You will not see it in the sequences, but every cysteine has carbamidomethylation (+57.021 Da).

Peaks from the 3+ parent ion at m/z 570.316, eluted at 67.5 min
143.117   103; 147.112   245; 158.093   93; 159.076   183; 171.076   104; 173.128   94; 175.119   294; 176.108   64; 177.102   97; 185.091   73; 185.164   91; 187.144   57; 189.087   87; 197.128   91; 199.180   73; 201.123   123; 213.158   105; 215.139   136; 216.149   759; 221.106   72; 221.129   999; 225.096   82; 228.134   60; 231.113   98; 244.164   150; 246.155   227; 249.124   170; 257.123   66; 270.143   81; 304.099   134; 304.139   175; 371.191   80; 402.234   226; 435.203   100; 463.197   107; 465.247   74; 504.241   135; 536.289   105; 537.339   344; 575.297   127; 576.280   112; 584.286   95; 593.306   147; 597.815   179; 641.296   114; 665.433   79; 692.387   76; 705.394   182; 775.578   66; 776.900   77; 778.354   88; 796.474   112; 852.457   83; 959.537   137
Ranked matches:
#1 TFTSLSLYMKPPPVK (confidence 90%)
Modified residues: none; Explained intensity: 28%; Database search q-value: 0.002; Organism: Bos taurus; Order not fixed by the main ion series: T1-F2, T3-L7, P11-V14
Ion assignments: 147.112 [y1] | 221.129 [a2] | 231.113 [b2-H2O] | 249.124 [b2] | 536.289 [internal LYMK] | 537.339 [y5] | 665.433 [y6] | 796.474 [y7] | 959.537 [y8]

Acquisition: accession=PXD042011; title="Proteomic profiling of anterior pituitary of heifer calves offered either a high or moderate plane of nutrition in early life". This sample is of Bos taurus origin. Proteolytic enzyme: trypsin. Instrument: Q Exactive HF (fragmentation by HCD).